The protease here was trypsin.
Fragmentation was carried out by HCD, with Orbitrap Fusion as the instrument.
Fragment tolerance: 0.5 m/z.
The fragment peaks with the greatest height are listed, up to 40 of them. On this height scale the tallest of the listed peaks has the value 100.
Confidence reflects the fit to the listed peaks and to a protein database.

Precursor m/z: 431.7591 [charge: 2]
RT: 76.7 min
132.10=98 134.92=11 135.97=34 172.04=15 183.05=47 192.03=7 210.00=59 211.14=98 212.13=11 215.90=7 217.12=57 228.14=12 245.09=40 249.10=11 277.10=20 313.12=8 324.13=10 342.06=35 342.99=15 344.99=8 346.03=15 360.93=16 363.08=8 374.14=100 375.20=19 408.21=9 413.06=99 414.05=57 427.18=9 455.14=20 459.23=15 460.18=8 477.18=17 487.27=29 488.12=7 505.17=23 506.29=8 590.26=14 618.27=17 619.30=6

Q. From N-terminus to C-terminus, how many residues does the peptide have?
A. Residue count: 7.

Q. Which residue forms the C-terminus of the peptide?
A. Leucine or isoleucine, written L/I.

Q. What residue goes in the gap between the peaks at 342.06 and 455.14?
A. They sit 113.08 apart, and that matches leucine or isoleucine (L/I) (residue mass 113.08).

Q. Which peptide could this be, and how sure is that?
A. MLPLYLL, probability 90%

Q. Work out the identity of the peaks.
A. 132.10 is y1+ | 135.97 is imm. Y | 217.12 is a2+ | 245.09 is y2+ or b2+ | 324.13 is b3-H2O+ | 342.06 is b3+ | 408.21 is y3+ | 427.18 is a4+ | 455.14 is b4+ | 590.26 is a5+ | 618.27 is y5+ or b5+

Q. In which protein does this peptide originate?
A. LSM complex subunit LSM4 (LSM4, P40070), residues 1 to 7.

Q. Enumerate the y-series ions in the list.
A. y1 and y3.

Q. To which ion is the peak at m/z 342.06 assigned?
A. m/z 342.06 is b3+: the first 3 residues (MLP), charge 1+.